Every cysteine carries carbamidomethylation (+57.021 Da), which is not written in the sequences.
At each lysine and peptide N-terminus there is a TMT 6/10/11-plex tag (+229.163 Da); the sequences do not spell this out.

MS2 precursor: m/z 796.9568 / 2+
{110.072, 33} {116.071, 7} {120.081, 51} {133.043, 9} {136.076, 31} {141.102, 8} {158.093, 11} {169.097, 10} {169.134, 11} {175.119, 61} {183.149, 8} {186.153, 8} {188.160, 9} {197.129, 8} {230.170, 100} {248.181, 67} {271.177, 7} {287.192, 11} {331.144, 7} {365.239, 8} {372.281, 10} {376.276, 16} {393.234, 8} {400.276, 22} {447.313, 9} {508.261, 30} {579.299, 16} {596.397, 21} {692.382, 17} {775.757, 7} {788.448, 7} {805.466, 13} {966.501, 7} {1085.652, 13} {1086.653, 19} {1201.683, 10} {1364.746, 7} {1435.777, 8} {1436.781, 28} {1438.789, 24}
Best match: YDAIICLGAVIR [99%]
Mods: only the fixed ones; Molecular formula: C69[13C]4H122N17[15N]O19S; Theoretical neutral mass: 1591.8959 Da; Precursor mass error: +2.0 ppm; Share of listed intensity explained: 45%; Order taken from the database: C6-I11
Ion assignments: 133.04 = Imm-C(cam), 136.08 = Imm-Y, 158.09 = y1-NH3, 175.12 = y1, 230.17 = whole tag, 271.18 = y2-NH3, 331.14 = internal CLG, 365.24 = a1, 393.23 = b1, 508.26 = b2, 579.30 = b3, 692.38 = b4, 788.45 = y7, 805.47 = b5, 1085.65 = y10

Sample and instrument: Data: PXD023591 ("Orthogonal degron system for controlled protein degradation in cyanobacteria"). Species: Synechococcus elongatus PCC 7942 = FACHB-805. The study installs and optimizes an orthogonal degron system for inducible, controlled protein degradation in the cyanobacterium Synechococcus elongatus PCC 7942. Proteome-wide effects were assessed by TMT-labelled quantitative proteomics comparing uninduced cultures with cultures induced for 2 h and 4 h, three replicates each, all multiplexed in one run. Sample details: strain: PCC 7942; method: TMT labelling, nanoLC-MS/MS Q Exactive HF-X, HCD DDA; mixed conditions: uninduced, 2 h induced, 4 h induced degron system (3 replicates each). Proteolytic enzyme: trypsin.